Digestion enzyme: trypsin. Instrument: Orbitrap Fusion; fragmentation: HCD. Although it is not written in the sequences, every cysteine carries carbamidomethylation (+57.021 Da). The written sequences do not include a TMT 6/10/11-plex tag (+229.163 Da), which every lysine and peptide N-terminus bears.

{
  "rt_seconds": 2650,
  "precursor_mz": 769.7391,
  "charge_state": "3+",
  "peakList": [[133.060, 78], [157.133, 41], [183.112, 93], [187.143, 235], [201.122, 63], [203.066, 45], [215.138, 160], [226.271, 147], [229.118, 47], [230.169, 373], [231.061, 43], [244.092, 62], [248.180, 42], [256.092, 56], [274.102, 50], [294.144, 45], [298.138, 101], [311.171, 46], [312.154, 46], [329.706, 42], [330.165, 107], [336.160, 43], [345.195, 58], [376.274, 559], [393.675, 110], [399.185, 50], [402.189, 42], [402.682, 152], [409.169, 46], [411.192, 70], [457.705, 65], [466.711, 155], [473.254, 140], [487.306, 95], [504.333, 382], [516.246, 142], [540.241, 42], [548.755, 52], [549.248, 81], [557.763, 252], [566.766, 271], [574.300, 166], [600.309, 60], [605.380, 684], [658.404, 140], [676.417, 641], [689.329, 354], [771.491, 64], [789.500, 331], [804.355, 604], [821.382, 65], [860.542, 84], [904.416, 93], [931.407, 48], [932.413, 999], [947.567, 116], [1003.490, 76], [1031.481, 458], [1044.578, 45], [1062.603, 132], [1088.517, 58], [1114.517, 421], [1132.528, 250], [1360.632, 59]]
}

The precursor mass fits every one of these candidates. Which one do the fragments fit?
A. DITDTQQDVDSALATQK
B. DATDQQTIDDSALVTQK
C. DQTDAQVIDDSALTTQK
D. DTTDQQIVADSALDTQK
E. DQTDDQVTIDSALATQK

Candidate E, DQTDDQVTIDSALATQK.

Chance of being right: 0.99
Assigned peaks: [(183.112, "VT-H2O internal"), (187.143, "TI-CO internal"), (201.122, "VT internal"), (203.066, "DS internal"), (215.138, "TI internal"), (229.118, "ID internal"), (230.169, "tag ion"), (231.061, "DD internal"), (244.092, "DQ internal"), (256.092, "DSA-H2O internal"), (274.102, "DSA internal"), (312.154, "TID-H2O internal"), (329.706, "y4-H2O++"), (330.165, "TID internal"), (345.195, "b1"), (376.274, "y1"), (473.254, "b2"), (487.306, "y2-NH3"), (504.333, "y2"), (574.300, "b3"), (605.380, "y3"), (658.404, "y4-H2O"), (676.417, "y4"), (689.329, "b4"), (771.491, "y5-H2O"), (789.500, "y5"), (804.355, "b5"), (860.542, "y6"), (904.416, "a6"), (932.413, "b6"), (947.567, "y7"), (1003.490, "a7"), (1031.481, "b7"), (1044.578, "y8-H2O"), (1062.603, "y8"), (1114.517, "b8-H2O"), (1132.528, "b8"), (1360.632, "b10")]